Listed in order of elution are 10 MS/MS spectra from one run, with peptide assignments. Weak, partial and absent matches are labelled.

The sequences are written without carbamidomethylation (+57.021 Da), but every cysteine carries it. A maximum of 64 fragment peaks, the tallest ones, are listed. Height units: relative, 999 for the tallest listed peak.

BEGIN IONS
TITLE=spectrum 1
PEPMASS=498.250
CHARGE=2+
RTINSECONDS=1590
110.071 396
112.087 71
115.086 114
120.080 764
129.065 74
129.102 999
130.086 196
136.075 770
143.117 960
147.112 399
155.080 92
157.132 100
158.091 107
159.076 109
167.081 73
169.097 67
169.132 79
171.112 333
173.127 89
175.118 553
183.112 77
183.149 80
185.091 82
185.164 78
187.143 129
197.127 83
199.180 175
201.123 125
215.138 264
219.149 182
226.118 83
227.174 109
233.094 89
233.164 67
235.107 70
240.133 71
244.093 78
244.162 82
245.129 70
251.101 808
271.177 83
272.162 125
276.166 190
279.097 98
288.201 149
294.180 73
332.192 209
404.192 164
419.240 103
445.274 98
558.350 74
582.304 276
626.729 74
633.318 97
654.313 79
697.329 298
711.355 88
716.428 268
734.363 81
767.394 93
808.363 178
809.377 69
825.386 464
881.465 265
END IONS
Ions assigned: 175.118 y1, 288.201 y2, 419.240 y3, 582.304 y4, 697.329 y5, 825.386 y6, 171.112 b2, 158.091 y1-NH3, 808.363 y6-NH3, 404.192 y6-H2O++, 143.117 a2, 271.177 a3, 112.087 Imm-R-NH3, 136.075 Imm-Y
Top candidate: AVQDYMLR - 0.50; else AVQDYMIR - 0.50

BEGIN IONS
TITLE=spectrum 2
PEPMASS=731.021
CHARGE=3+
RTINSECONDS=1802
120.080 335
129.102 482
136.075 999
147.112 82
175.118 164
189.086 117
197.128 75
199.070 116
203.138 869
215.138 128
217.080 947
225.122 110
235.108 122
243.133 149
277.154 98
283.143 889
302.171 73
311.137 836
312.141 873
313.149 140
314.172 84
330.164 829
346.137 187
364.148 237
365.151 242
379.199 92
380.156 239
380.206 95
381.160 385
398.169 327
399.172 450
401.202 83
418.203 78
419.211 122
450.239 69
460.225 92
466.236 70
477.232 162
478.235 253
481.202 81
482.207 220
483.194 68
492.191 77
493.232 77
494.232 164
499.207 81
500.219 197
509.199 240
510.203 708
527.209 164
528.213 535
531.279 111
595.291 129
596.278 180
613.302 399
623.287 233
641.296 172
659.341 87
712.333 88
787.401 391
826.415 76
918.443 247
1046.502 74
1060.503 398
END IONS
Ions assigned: 175.118 y1, 418.203 y3, 531.279 y4, 659.341 y5, 787.401 y7, 918.443 y8, 1046.502 y9
Top candidate: IKVGDPTDMSTQMGAQINER - 0.90
Chemical formula: C89H151N27O33S2 | Intensity explained: 7% | Residues whose order the peaks leave open: I1-T11, G14-A15, N18-E19

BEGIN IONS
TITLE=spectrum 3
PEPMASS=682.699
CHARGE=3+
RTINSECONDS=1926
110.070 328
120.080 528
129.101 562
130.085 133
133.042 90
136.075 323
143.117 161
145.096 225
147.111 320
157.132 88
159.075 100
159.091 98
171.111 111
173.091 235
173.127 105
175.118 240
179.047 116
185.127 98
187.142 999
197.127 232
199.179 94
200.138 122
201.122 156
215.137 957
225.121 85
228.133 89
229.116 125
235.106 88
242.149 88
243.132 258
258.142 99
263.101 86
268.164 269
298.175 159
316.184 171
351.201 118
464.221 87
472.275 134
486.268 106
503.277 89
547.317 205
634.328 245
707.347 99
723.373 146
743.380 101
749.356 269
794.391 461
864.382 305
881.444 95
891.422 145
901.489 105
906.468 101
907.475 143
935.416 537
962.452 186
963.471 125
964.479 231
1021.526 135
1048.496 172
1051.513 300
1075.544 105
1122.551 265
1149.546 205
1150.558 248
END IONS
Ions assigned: 147.111 y1, 503.277 y4, 891.422 y7, 962.452 y8, 1075.544 y9, 173.091 b2, 486.268 b9++, 129.101 y1-H2O, 130.085 y1-NH3, 258.142 y2-H2O, 268.164 b3-H2O, 145.096 a2, 110.070 Imm-H, 133.042 Imm-C(cam)
Top candidate: ATLLQHHGLIACEVNLEK - 0.90
Chemical formula: C89H148N26O27S | Intensity explained: 22% | Residues whose order the peaks leave open: A1-T2, L3-L9, C12-V14, N15-E17

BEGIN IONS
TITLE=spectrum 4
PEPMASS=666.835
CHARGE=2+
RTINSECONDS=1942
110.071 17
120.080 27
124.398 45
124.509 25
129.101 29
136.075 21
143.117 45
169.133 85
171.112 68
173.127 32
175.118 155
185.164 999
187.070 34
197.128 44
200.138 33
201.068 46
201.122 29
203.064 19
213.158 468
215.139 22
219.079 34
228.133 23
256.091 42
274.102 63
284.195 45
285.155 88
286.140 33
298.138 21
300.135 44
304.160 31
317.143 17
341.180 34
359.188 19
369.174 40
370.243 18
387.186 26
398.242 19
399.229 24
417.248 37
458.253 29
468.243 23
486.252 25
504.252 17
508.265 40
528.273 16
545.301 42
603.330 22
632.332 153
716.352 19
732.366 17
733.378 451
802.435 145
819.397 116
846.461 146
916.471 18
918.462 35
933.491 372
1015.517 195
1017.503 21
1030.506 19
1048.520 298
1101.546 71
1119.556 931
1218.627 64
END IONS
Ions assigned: 175.118 y1, 504.252 y4, 603.330 y5, 732.366 y6, 819.397 y7, 918.462 y8, 1015.517 y9, 508.265 y9++, 219.079 b2, 486.252 y4-H2O, 201.068 b2-H2O, 300.135 b3-H2O
Top candidate: MSVPVSEVMTPR - 0.90
Chemical formula: C56H97N15O18S2 | Intensity explained: 12% | Residues whose order the peaks leave open: M1-S2, M9-P11
Apparently also in the isolation window: LVADSITSQLER/2 at m/z 666.36, with 213.158 b2, 284.195 b3, 304.160 y2, 545.301 y4, 632.332 y5, 733.378 y6, 846.461 y7, 933.491 y8, 1048.520 y9, 1119.556 y10, 1218.627 y11

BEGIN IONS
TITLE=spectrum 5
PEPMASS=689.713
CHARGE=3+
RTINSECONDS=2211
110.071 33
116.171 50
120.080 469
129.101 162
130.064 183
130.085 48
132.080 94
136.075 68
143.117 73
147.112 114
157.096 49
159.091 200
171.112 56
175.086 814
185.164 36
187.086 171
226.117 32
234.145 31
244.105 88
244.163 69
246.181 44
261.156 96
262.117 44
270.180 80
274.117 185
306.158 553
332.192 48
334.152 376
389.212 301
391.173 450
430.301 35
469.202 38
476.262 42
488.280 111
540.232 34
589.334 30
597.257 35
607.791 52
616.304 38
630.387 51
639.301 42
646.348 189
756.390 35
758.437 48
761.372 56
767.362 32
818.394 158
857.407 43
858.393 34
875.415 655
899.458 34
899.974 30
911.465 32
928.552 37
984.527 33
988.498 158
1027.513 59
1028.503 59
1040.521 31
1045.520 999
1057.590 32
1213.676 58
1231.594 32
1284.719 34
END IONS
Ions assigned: 147.112 y1, 246.181 y2, 430.301 y4, 630.387 y6, 758.437 y7, 928.552 y9, 1057.590 y10, 1213.676 y12, 1284.719 y13, 984.527 y19++, 157.096 b2, 270.180 b3, 646.348 b6, 911.465 b9, 130.085 y1-NH3, 129.101 a2, 110.071 Imm-H, 136.075 Imm-Y
Top candidate: VGIVYNHAGVEGLQAEALVK - 0.90
Chemical formula: C93H151N25O28 | Intensity explained: 14% | Residues whose order the peaks leave open: V4-N6, G12-L13, A15-E16, A17-L18
Apparently also in the isolation window: FWGLGGDGTVGANK/2 at m/z 689.84, with 261.156 y2, 332.192 y3, 334.152 b2, 389.212 y4, 391.173 b3, 488.280 y5, 761.372 y8, 818.394 y9, 875.415 y10, 988.498 y11, 1045.520 y12, 1231.594 y13

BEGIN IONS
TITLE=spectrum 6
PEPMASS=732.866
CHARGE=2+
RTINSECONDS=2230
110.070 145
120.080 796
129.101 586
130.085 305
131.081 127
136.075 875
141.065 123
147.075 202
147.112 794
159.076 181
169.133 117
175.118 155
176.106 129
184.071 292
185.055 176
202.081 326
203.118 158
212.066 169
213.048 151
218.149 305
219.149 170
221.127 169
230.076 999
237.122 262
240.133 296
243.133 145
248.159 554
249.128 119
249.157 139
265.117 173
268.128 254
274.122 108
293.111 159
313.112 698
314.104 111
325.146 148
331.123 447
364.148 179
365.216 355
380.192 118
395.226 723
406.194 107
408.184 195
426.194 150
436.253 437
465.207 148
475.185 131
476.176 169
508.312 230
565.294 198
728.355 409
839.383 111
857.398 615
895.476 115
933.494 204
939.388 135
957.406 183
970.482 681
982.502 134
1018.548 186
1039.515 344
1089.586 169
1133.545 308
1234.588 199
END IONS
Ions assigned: 147.112 y1, 248.159 y2, 395.226 y3, 508.312 y4, 895.476 y7, 982.502 y8, 1039.515 y9, 268.128 b3, 325.146 b4, 426.194 b5, 957.406 b10, 129.101 y1-H2O, 130.085 y1-NH3, 408.184 b5-H2O, 465.207 b6-H2O, 939.388 b10-H2O, 141.065 a2, 240.133 a3, 120.080 Imm-F
Top candidate: [-17.0265]-QGVGTGSCNLIFTK - 0.90
Chemical formula: C63H101N17O21S | Intensity explained: 35% | Residues whose order the peaks leave open: Q1-V3, C8-L10
Apparently also in the isolation window: NDTYLEYEAFAK/2 at m/z 732.34, with 218.149 y2, 230.076 b2, 331.123 b3, 365.216 y3, 436.253 y4, 565.294 y5, 728.355 y6, 857.398 y7, 970.482 y8, 1133.545 y9, 1234.588 y10

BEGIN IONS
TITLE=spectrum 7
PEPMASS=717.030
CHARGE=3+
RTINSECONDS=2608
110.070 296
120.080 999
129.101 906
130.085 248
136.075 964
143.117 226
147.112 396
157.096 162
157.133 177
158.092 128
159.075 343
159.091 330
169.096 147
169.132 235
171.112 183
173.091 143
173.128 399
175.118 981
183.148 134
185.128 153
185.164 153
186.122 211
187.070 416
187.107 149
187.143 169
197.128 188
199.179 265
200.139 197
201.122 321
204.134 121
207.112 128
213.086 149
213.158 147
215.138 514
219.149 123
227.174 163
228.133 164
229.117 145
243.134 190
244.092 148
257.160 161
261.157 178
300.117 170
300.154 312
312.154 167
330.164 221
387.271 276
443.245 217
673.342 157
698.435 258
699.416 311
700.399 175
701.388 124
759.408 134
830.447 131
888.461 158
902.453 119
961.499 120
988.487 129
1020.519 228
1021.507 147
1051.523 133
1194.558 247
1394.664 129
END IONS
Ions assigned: 147.112 y1, 1194.558 y11, 1394.664 y13, 187.070 b2, 300.154 b3, 129.101 y1-H2O, 130.085 y1-NH3, 159.075 a2, 120.080 Imm-F
Top candidate: DALLENVTVDADGKIDFADK - 0.90
Chemical formula: C93H149N23O35 | Intensity explained: 25% | Residues whose order the peaks leave open: D1-A2, L4-V7, T8-V9, D10-D19

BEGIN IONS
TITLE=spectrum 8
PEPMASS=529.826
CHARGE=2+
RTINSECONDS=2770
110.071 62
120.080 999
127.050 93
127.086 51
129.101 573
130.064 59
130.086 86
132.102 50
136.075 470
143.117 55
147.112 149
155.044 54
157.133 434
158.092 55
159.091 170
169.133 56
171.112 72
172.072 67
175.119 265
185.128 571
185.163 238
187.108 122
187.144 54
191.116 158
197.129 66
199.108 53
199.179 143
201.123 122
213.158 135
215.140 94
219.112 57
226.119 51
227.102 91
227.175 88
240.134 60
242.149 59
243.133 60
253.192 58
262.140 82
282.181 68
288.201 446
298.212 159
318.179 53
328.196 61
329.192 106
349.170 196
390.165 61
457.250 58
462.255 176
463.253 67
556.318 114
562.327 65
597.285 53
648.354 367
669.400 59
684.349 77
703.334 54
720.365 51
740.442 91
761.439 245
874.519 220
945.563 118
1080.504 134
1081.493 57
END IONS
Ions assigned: 147.112 y1, 262.140 y2, 349.170 y3, 462.255 y4, 648.354 y6, 761.439 y7, 874.519 y8, 945.563 y9, 185.128 b2, 298.212 b3, 129.101 y1-H2O, 130.086 y1-NH3, 157.133 a2
Top candidate: LALLSVLSDK - 0.99
Chemical formula: C48H87N11O15 | Intensity explained: 36% | Residues whose order the peaks leave open: S5-V6

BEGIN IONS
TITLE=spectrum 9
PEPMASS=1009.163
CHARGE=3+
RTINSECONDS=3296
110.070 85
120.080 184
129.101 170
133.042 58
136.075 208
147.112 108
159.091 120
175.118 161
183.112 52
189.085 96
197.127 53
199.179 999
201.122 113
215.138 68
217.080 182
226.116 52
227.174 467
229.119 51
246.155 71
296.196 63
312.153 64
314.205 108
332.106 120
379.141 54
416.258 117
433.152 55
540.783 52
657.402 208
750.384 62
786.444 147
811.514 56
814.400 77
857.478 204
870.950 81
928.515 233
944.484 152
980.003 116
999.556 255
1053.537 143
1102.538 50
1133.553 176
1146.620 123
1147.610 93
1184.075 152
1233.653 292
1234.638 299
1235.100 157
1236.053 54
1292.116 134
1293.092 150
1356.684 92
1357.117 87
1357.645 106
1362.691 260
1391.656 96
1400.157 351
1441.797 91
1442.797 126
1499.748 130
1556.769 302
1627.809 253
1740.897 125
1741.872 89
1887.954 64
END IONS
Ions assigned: 175.118 y1, 246.155 y2, 416.258 y4, 657.402 y7, 786.444 y8, 857.478 y9, 928.515 y10, 999.556 y11, 1146.620 y12, 1233.653 y13, 1362.691 y14, 1499.748 y15, 750.384 y15++, 1556.769 y16, 1627.809 y17, 814.400 y17++, 1740.897 y18, 870.950 y18++, 1887.954 y19, 944.484 y19++, 980.003 y20++, 1053.537 y21++, 1133.553 y22++, 1184.075 y23++, 1292.116 y25++, 1400.157 y27++, 227.174 b2, 314.205 b3, 296.196 b3-H2O, 199.179 a2, 183.112 int. LS-H2O, 189.085 int. SE-CO, 201.122 int. LS, 217.080 int. SE, 332.106 int. SED, 379.141 int. CFA, 433.152 int. SEDT, 110.070 Imm-H, 120.080 Imm-F, 133.042 Imm-C(cam)
Top candidate: LLSEDTTCFAFLAGHESFAAAEGAIGIAR - 0.99
Chemical formula: C134H205N35O43S | Intensity explained: 74% | Residues whose order the peaks leave open: D5-T6, G23-I25, G26-I27

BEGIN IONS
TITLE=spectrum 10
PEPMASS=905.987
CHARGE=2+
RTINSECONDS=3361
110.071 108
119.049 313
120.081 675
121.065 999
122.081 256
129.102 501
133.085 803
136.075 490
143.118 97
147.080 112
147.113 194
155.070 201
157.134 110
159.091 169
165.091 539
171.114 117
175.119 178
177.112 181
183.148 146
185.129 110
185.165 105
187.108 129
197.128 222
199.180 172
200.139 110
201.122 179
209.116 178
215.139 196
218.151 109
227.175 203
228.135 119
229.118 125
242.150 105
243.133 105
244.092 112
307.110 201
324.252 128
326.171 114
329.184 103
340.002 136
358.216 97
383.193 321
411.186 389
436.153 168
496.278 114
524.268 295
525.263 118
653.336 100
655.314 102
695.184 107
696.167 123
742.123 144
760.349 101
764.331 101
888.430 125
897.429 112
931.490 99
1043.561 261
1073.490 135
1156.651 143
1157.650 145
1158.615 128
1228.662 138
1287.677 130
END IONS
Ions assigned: 147.113 y1, 218.151 y2, 1043.561 y9, 1156.651 y10, 1287.677 y11, 411.186 b4, 524.268 b5, 655.314 b6, 129.102 y1-H2O, 200.139 y2-H2O, 201.122 y2-NH3, 329.184 y3-NH3, 383.193 a4, 496.278 a5, 1157.650 y10 13C
Top candidate: [-17.0265]-QADIIMILINDELQAK - 0.90
Chemical formula: C80H135N19O26S | Intensity explained: 24% | Residues whose order the peaks leave open: Q1-I4, L8-Q14

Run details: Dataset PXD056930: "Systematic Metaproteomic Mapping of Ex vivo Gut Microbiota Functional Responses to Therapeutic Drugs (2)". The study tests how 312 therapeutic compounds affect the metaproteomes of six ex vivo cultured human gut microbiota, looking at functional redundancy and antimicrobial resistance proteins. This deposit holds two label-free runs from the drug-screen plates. Proteins were cut into peptides with trypsin. Instrument = Orbitrap Exploris 480; fragmentation = HCD.